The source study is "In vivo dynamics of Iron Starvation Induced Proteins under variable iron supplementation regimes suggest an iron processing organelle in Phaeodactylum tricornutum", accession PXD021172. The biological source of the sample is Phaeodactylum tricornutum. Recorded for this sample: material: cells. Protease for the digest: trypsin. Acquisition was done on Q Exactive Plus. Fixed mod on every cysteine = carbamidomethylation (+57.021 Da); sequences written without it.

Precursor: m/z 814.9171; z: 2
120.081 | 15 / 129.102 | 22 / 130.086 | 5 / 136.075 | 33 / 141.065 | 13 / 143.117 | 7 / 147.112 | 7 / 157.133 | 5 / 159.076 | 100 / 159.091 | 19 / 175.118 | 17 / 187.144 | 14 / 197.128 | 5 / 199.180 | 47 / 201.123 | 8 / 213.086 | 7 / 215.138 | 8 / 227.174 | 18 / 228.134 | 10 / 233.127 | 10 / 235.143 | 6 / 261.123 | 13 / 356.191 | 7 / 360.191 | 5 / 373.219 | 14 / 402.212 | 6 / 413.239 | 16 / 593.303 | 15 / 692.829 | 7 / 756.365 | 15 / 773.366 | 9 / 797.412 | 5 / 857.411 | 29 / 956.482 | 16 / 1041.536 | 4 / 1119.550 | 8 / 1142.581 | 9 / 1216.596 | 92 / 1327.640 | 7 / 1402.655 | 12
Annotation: {"immonium F": 120.081, "immonium Y": 136.075, "y(1)": 175.118, "a(2)": 187.144, "b(2)-H2O": 197.128, "b(2)": 215.138, "y(9)": 1041.536, "y(10)": 1142.581}
Top candidate: TLSGQTGEAFYVSIR
Reliability: 90%
PTMs: none
Theoretical neutral mass: 1627.8206 Da
Backbone bonds with an ion: 4 of 14
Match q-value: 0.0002
From protein: Methionine synthase (METH, B7GBG7)
Taxon: Phaeodactylum tricornutum
Neutral mass: 1627.820 Da